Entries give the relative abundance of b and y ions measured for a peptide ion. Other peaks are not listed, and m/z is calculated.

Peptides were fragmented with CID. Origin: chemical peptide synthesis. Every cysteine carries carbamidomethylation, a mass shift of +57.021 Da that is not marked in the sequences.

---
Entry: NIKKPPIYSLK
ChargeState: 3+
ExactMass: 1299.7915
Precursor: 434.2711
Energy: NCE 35
x: [147.113, 228.134, 255.650, 260.197, 291.192, 339.719, 347.229, 356.229, 360.718, 396.261, 409.245, 473.292, 477.792, 484.324, 510.292, 521.308, 537.340, 577.850, 581.377, 593.882, 623.376, 678.430, 720.429, 791.514, 817.482, 945.577, 954.577, 1041.609]
ab: [67, 128, 6, 14, 8, 24, 35, 15, 34, 218, 417, 170, 19, 66, 241, 34, 1000, 198, 9, 131, 57, 3, 84, 4, 290, 39, 2, 2]
annotation: ["y1", "b2", "y4^2+", "y2", "b5^2+", "b6^2+", "y3", "b3", "y6^2+", "b7^2+", "y7^2+", "y8^2+", "b8^2+", "b4", "y4", "b9^2+", "y9^2+", "b10^2+", "b5", "y10^2+", "y5", "b6", "y6", "b7", "y7", "y8", "b8", "b9"]

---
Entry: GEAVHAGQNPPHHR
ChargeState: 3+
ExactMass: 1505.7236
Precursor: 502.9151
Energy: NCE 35
x: [175.119, 187.071, 225.122, 247.622, 258.108, 273.648, 312.178, 322.175, 357.177, 375.680, 379.196, 432.702, 443.226, 471.736, 481.228, 494.236, 507.255, 546.290, 575.784, 598.284, 643.342, 660.837, 666.813, 750.353, 757.385, 864.396, 885.444, 942.465]
ab: [68, 31, 37, 9, 52, 19, 53, 140, 42, 23, 81, 111, 30, 450, 79, 1000, 39, 151, 231, 91, 155, 122, 99, 17, 34, 90, 11, 16]
annotation: ["y1", "b2", "y3^2+", "b5^2+", "b3", "y4^2+", "y2", "y5^2+", "b4", "b8^2+", "y6^2+", "b9^2+", "y7^2+", "y8^2+", "b10^2+", "b5", "y9^2+", "y4", "y10^2+", "b12^2+", "y5", "y12^2+", "b13^2+", "b8", "y6", "b9", "y7", "y8"]

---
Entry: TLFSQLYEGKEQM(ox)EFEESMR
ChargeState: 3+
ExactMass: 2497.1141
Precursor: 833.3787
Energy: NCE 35
x: [306.159, 326.142, 362.207, 393.191, 399.676, 449.239, 464.197, 522.234, 577.298, 584.306, 601.744, 651.277, 666.266, 690.382, 712.856, 730.313, 758.824, 786.374, 798.345, 850.895, 853.445, 927.388, 982.488, 988.951, 1039.510, 1053.472, 1074.423, 1096.988, 1162.509, 1167.604, 1202.482, 1296.647, 1331.524, 1424.706, 1516.641]
ab: [72, 102, 462, 223, 128, 214, 141, 504, 263, 217, 258, 662, 194, 904, 499, 420, 614, 325, 1000, 201, 142, 465, 769, 565, 378, 283, 604, 149, 183, 284, 146, 229, 125, 162, 67]
annotation: ["y2", "y5^2+", "b3", "y3", "y6^2+", "b4", "y7^2+", "y4", "b5", "b10^2+", "y9^2+", "y5", "y10^2+", "b6", "b12^2+", "y11^2+", "y12^2+", "b13^2+", "y6", "b14^2+", "b7", "y7", "b8", "b16^2+", "b9", "b17^2+", "y8", "b18^2+", "b19^2+", "b10", "y9", "b11", "y10", "b12", "y12"]

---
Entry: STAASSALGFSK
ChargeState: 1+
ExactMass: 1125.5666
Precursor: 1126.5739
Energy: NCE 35
x: [331.161, 381.213, 418.193, 438.235, 505.225, 551.319, 576.262, 622.356, 689.346, 709.388, 746.368, 796.420, 867.457, 893.436, 938.494, 980.468, 1039.542]
ab: [22, 177, 77, 1000, 68, 965, 92, 649, 131, 603, 154, 715, 476, 236, 485, 127, 44]
annotation: ["b4", "y3", "b5", "y4", "b6", "y5", "b7", "y6", "b8", "y7", "b9", "y8", "y9", "b10", "y10", "b11", "y11"]

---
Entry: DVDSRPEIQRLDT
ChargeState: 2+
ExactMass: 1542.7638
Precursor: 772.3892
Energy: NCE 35
x: [235.092, 330.130, 348.177, 373.214, 417.162, 437.735, 486.261, 504.278, 564.312, 573.263, 598.805, 607.828, 632.336, 655.347, 665.341, 670.315, 712.860, 714.876, 745.420, 799.358, 874.463, 912.442, 971.516, 1040.501, 1127.617, 1196.602, 1214.649, 1309.686, 1329.676]
ab: [3, 8, 2, 1, 6, 1, 12, 14, 15, 53, 106, 1000, 17, 80, 34, 10, 571, 280, 75, 51, 4, 16, 135, 20, 1, 1, 2, 1, 1]
annotation: ["y2", "b3", "y3", "y6^2+", "b4", "y7^2+", "y8^2+", "y4", "y9^2+", "b5", "b10^2+", "y10^2+", "y5", "b11^2+", "y11^2+", "b6", "b12^2+", "y12^2+", "y6", "b7", "y7", "b8", "y8", "b9", "y9", "b10", "y10", "b11", "y11"]

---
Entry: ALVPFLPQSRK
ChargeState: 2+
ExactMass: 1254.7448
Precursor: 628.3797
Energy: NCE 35
x: [185.128, 284.197, 303.214, 308.182, 364.724, 381.250, 390.246, 438.259, 486.785, 518.305, 528.318, 536.319, 555.327, 592.861, 615.357, 641.402, 728.441, 738.455, 866.513, 875.510, 953.545, 972.562, 1071.631, 1109.647, 1184.715]
ab: [16, 25, 1, 2, 10, 3, 3, 6, 1000, 4, 10, 181, 2, 6, 192, 23, 44, 1, 1, 23, 1, 305, 7, 6, 1]
annotation: ["b2", "b3", "y2", "y5^2+", "y6^2+", "b4", "y3", "y7^2+", "y8^2+", "y4", "b5", "y9^2+", "b10^2+", "y10^2+", "y5", "b6", "y6", "b7", "b8", "y7", "b9", "y8", "y9", "b10", "y10"]

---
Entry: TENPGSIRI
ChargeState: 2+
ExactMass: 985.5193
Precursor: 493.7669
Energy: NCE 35
x: [231.098, 273.174, 288.203, 321.700, 345.140, 378.722, 401.287, 428.220, 442.193, 443.243, 488.319, 499.215, 545.341, 586.247, 642.393, 699.331, 756.436, 855.432, 885.479]
ab: [595, 3, 37, 54, 214, 600, 42, 275, 25, 22, 30, 2, 77, 21, 1000, 13, 814, 22, 2]
annotation: ["b2", "y5^2+", "y2", "y6^2+", "b3", "y7^2+", "y3", "b8^2+", "b4", "y8^2+", "y4", "b5", "y5", "b6", "y6", "b7", "y7", "b8", "y8"]

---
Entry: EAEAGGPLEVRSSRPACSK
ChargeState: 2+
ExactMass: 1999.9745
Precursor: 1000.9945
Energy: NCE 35
x: [394.175, 515.210, 524.769, 562.265, 574.304, 612.262, 638.825, 642.315, 720.365, 725.346, 743.893, 772.404, 804.410, 805.398, 836.433, 854.389, 892.431, 900.955, 927.942, 953.457, 1048.532, 1109.559, 1147.600, 1196.591, 1283.623, 1439.724]
ab: [28, 5, 11, 122, 71, 5, 23, 18, 56, 52, 60, 228, 23, 41, 535, 146, 150, 81, 1000, 54, 9, 69, 123, 39, 24, 32]
annotation: ["y3", "b6", "y9^2+", "y5", "y10^2+", "b7", "y11^2+", "b13^2+", "b14^2+", "b8", "y13^2+", "y14^2+", "b16^2+", "y7", "y16^2+", "b9", "y8", "y17^2+", "b18^2+", "b10", "y9", "b11", "y10", "b12", "b13", "b14"]

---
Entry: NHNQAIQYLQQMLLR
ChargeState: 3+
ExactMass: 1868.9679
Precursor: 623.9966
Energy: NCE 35
x: [175.119, 201.147, 247.609, 252.109, 283.128, 288.203, 339.670, 366.152, 394.726, 401.287, 403.699, 451.268, 485.230, 494.211, 532.328, 532.800, 541.773, 565.248, 653.371, 660.386, 669.831, 678.332, 735.351, 788.445, 791.893, 806.390, 809.940, 848.435, 878.470, 901.529, 969.454, 1064.592, 1082.538, 1192.651, 1210.596, 1305.735]
ab: [29, 45, 36, 14, 36, 335, 66, 31, 84, 258, 92, 235, 355, 154, 380, 380, 502, 170, 72, 240, 348, 118, 456, 465, 1000, 356, 95, 615, 144, 86, 113, 76, 78, 22, 13, 5]
annotation: ["y1", "y3^2+", "b4^2+", "b2", "b5^2+", "y2", "b6^2+", "b3", "y6^2+", "y3", "b7^2+", "y7^2+", "b8^2+", "b4", "y4", "y8^2+", "b9^2+", "b5", "y10^2+", "y5", "b11^2+", "b6", "b12^2+", "y6", "b13^2+", "b7", "y13^2+", "b14^2+", "y14^2+", "y7", "b8", "y8", "b9", "y9", "b10", "y10"]